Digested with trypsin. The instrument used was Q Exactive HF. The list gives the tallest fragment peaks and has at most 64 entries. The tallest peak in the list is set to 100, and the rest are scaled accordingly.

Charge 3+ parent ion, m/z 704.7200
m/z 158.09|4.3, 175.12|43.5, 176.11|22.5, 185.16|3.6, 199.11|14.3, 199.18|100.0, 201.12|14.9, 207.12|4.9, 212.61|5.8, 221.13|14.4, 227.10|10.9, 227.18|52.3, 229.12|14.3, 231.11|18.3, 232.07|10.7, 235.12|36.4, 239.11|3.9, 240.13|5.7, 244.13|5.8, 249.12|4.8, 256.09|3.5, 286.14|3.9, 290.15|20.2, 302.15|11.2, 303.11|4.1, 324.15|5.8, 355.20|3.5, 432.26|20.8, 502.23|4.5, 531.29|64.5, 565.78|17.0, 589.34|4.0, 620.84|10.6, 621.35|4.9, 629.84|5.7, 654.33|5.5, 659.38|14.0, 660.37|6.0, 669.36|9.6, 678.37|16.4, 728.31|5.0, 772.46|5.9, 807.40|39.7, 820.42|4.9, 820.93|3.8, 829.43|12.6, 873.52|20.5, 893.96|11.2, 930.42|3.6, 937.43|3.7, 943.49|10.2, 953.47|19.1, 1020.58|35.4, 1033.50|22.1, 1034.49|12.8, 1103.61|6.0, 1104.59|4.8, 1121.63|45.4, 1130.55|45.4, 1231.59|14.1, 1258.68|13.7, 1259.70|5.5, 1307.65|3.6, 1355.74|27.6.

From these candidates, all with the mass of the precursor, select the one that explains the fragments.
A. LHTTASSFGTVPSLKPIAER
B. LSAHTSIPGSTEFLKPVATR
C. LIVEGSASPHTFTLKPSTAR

C, LIVEGSASPHTFTLKPSTAR. Matched b and y ions per candidate: 1 for A, 2 for B and 15 for C.

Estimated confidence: 99%
Interpreted peaks:
158.09: y1-NH3
175.12: y1
199.18: a2
201.12: int(VE-CO)
207.12: int(PH-CO)
221.13: int(TF-CO)
227.18: b2
229.12: int(VE)
231.11: int(TF-H2O)
235.12: int(PH)
239.11: int(HT)
249.12: int(TF)
286.14: int(VEG)
531.29: y5
620.84: y11-H2O(2+)
629.84: y11(2+)
659.38: y6
669.36: y12-H2O(2+)
678.37: y12(2+)
772.46: y7
820.42: y16-H2O(2+)
829.43: y16(2+)
873.52: y8
893.96: y17(2+)
943.49: y18(2+)
1020.58: y9
1103.61: y10-H2O
1121.63: y10
1258.68: y11
1355.74: y12